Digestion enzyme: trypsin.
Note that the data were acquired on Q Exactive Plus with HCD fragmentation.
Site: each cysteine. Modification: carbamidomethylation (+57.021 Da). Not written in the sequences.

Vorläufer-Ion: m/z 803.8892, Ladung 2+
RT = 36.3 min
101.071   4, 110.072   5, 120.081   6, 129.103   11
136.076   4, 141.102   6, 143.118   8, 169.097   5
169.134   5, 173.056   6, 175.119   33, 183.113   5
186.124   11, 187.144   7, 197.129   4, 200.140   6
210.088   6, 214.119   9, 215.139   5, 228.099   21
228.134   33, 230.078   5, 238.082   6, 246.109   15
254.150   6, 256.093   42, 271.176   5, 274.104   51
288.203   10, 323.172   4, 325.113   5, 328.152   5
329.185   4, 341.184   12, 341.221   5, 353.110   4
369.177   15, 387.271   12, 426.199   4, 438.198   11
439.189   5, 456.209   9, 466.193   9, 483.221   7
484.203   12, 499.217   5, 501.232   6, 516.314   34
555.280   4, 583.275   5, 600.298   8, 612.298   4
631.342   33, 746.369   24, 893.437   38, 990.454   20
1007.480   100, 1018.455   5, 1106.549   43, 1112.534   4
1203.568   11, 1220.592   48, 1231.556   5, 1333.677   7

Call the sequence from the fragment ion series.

Precursor record: m/z 803.8892 | charge 2+ | neutral mass 1605.764 Da.

Series: y; read from: C-terminus; start: water plus a proton (19.018):
y1 175.119: +156.101 = R
y2 288.203: +113.084 = L/I
y3 387.271: +99.068 = V
y4 516.314: +129.043 = E
y5 631.342: +115.028 = D
y6 746.369: +115.027 = D
y7 893.437: +147.068 = F
y8 1007.480: +114.043 = N
y9 1106.549: +99.069 = V
y10 1220.592: +114.043 = N
y11 1333.677: +113.085 = L/I
Delta (MH+ - last y): 273.09 = a gap that fits S + W (order open)

b-ion ladder, read starting at the N-terminus, from a single proton (1.007):
b2 173.056: +172.049 = a gap that fits D + G (order open)
b3 274.104: +101.048 = T
b5 501.232: +227.128 = a gap that fits A + R, or L/I + N, or Q + V (order open)
b6 600.298: +99.066 = V

Combined: {172.049}TLNVNFDDEVLR. These steps give only the mass of each gap. Read L as L or I.

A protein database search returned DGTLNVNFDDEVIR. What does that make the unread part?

The gap of 172.049 is DG, calculated 172.048.
The peptide's calculated mass is 1605.763 Da.

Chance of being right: 0.99
Fragment annotation: y8 at 1007.480 | b3 at 274.104 | y10 at 1220.592 | y9 at 1106.549 | b3-H2O at 256.093 | y7 at 893.437 | y4 at 516.314 | y5 at 631.342 | internal LN at 228.134 | y1 at 175.119 | y6 at 746.369 | y8-NH3 at 990.454 | a3 at 246.109 | b4-H2O at 369.177 | y3 at 387.271 | b5-NH3 at 484.203 | y10-NH3 at 1203.568 | internal NV-CO at 186.124 | y2 at 288.203 | internal NV at 214.119 | b6 at 600.298 | internal TL-CO at 187.144 | y11 at 1333.677 | b5-H2O at 483.221 | b2 at 173.056 | imm F at 120.081 | b5 at 501.232 | internal LN-CO at 200.140 | internal TL at 215.139 | y2-NH3 at 271.176 | b6-NH3 at 583.275 | internal TL-H2O at 197.129 | internal TLN at 329.185